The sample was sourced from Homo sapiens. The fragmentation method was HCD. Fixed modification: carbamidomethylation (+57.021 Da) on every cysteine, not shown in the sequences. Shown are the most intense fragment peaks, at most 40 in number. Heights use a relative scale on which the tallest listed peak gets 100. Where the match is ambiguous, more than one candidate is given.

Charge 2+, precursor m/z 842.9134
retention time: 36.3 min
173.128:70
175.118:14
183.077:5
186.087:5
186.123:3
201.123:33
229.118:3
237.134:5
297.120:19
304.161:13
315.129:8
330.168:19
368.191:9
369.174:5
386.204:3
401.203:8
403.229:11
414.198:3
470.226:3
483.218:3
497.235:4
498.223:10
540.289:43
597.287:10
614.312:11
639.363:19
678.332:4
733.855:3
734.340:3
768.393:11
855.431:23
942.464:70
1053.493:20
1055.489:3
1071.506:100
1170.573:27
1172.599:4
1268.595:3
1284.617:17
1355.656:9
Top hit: SIEANVESSEVHVER
How sure: secure, 99%
Formula: C69H113N21O28; Monoisotopic mass: 1683.8064 Da; Precursor mass error: +3.5 ppm; Protein's organism: Homo sapiens; Measured neutral mass: 1683.812 Da
Matched peaks:
y(1)	175.12
y(2)	304.16
y(3)	403.23
y(4)	540.29
y(5)	639.36
y(6)	768.39
y(7)	855.43
y(8)	942.46
y(9)	1071.51
y(10)	1170.57
y(11)	1284.62
y(12)	1355.66
y(12)^2	678.33
b(2)	201.12
b(3)	330.17
b(4)	401.20
b(6)	614.31
y(3)-NH3	386.20
y(9)-H2O	1053.49
y(13)-NH3^2	734.34
b(5)-H2O	497.24
b(5)-NH3	498.22
b(6)-NH3	597.29
a(2)	173.13
AN internal	186.09
VE internal	229.12
VH internal	237.13
EAN-H2O internal	297.12
EAN internal	315.13
EANV internal	414.20